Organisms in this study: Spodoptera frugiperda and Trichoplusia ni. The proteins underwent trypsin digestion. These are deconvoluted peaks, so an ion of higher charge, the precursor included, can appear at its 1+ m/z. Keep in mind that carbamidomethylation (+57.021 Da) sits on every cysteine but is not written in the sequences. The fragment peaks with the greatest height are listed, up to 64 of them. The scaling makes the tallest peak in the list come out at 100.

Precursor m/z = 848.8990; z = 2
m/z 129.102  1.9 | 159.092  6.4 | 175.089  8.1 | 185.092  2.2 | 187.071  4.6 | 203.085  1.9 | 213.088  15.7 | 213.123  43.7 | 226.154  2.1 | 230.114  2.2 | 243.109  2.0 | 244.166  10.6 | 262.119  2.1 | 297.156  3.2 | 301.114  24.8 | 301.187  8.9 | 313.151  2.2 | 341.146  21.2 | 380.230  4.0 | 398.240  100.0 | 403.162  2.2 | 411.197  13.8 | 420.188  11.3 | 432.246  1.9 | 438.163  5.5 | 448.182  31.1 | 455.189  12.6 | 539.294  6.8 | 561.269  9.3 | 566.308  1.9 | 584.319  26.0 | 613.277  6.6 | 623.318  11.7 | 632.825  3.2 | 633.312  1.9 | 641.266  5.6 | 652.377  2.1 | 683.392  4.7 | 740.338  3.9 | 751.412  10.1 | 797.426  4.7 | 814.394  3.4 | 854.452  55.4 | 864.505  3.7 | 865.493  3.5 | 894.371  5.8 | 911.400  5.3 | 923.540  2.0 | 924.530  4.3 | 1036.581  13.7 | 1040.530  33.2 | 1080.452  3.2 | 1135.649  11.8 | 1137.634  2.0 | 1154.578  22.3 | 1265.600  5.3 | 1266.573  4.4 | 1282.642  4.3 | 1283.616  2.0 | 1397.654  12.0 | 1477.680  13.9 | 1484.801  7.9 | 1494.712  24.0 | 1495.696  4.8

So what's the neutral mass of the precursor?
First m/z − 1.00728, then × 2: 1695.783 Da.

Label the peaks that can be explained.
129.102 y1-H2O | 159.092 imm. W | 175.089 a2 | 185.092 int. PD-CO | 203.085 b2 | 213.088 int. PD | 226.154 y2-H2O | 243.109 int. QN | 244.166 y2 | 301.187 y3 | 341.146 int. PDQ | 380.230 y4-H2O | 398.240 y4 | 455.189 int. PDQN | 584.319 y5 | 633.312 y11-NH3^2 | 641.266 int. PDQNW | 683.392 y6 | 797.426 y7 | 854.452 y8 | 1040.530 y9 | 1154.578 y10 | 1265.600 y11-NH3 | 1282.642 y11 | 1397.654 y12 | 1477.680 y13-NH3 | 1494.712 y13

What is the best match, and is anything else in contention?
MAPDQNWGNVWPGPK
Probability correct: 0.99
Other contenders: n/a

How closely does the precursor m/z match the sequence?
By calculation the m/z is 848.8987, which means an error of +0.4 ppm.